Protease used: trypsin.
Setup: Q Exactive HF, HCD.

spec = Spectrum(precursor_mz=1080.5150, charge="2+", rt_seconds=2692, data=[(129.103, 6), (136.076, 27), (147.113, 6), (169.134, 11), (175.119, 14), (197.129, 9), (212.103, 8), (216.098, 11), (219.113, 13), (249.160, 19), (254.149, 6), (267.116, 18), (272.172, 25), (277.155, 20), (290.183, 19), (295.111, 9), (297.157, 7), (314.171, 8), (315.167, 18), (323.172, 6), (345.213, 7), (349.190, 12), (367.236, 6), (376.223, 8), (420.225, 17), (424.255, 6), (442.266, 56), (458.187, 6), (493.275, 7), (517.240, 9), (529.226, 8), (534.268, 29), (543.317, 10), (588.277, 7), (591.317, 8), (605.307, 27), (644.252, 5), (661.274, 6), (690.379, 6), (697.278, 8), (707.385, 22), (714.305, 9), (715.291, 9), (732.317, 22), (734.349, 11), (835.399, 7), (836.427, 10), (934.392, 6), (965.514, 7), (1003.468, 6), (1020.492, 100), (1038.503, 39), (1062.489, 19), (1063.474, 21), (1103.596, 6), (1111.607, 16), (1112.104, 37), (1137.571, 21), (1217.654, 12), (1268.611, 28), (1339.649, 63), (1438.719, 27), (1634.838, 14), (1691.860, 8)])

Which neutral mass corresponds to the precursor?
In daltons, 2159.015, from (m/z − 1.00728) × 2.

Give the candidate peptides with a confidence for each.
YMSSGPVVAMVW(+15.99)EGYNVVR (0.99)

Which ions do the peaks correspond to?
175.119 is y1, 707.385 is y6, 836.427 is y7, 1038.503 is y8, 1137.571 is y9, 1268.611 is y10, 1339.649 is y11, 1438.719 is y12, 1634.838 is y14, 1691.860 is y15, 295.111 is b2, 1020.492 is y8-H2O, 267.116 is a2, 254.149 is int(GPV), 367.236 is int(PVVA), 136.076 is Y immonium

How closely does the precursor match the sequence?
Calc. m/z 1080.5163, error -1.2 ppm.

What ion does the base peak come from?
The signal at m/z 1020.492 corresponds to y8-H2O, namely the last 8 residues (WEGYNVVR), charge 1+ after loss of water.

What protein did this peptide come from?
Nucleoside diphosphate kinase, mitochondrial (NME4, O00746), residues 100 to 118.